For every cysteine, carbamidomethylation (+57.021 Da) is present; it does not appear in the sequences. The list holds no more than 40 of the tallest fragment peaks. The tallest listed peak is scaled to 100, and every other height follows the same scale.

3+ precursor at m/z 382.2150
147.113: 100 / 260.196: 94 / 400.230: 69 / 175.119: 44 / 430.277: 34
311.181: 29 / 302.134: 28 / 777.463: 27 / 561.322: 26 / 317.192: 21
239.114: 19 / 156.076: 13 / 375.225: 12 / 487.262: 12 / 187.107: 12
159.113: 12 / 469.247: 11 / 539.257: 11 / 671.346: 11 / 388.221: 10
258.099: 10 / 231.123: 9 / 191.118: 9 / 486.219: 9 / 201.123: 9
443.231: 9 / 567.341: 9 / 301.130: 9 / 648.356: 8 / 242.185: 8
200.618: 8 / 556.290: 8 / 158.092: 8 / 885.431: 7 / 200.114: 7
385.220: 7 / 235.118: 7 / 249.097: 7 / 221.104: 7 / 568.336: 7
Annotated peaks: y1 147.113; y2 260.196; y3 375.225; y5 561.322; y6 648.356; b3 400.230; b3 2+ 200.618; b6 671.346; y2-H2O 242.185; internal SV-CO 159.113; internal SV 187.107; internal SVD 302.134; internal PSSVD 486.219
Sequence: RKDPSSVDIK (very strong)
Modifications: none; Elemental formula: C48H85N15O17; Theoretical neutral mass: 1143.6248 Da; Precursor mass error: -1.4 ppm; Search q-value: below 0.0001; Organism: Homo sapiens

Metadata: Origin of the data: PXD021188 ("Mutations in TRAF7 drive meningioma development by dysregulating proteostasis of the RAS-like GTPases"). The biological source of the sample is Homo sapiens. The study asks how loss of the E3 ubiquitin ligase TRAF7, mutated in meningioma, rewires the proteome of primary meningeal cells. These shotgun proteome runs likely compare TRAF7 knockdown (shTRAF7) with GFP control knockdown (shGFP), in triplicate. Sample conditions: material: primary meningeal cells; extract: tryptic digest, total proteome. Digestion enzyme: trypsin. What were the spectra measured on? Q Exactive HF.